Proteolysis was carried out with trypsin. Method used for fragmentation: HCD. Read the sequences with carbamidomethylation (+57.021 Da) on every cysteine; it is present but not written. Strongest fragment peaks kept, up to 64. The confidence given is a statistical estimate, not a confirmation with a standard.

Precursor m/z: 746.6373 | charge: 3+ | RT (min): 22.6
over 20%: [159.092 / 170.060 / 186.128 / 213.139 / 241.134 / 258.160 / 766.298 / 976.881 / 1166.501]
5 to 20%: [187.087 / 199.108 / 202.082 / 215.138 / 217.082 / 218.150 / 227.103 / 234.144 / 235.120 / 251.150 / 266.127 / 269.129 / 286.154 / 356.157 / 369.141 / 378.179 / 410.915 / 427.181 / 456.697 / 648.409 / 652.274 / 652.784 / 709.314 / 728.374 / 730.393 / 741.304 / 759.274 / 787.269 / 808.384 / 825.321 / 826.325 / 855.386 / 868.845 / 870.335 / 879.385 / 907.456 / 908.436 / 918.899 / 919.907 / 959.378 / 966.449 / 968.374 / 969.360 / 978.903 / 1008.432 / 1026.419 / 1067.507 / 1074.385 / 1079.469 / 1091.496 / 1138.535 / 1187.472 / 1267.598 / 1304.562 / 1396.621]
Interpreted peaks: y2+ (218.15), y3+ (378.18), y6+ (766.30), y7+ (879.39), y8+ (1008.43), y9+ (1079.47), y10+ (1166.50), y11++ (652.27), y14++ (825.32), y15++ (868.85), y17++ (976.88), y18++ (1026.42), b2+ (286.15), y17-NH3++ (968.37), a2+ (258.16), internal SE (217.08), imm W (159.09)
Match: WVSESCGEHSAEINNCCAK
Confidence: 99%
Not ruled out: none in contention
Monoisotopic mass: 2236.8936 Da
Precursor mass error: -1.6 ppm
Bond coverage: 12 of 18
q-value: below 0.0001
Neutral mass: 2236.890 Da
Stretches of unproven order: S3-E4, C6-E8, N14-C16, A18-K19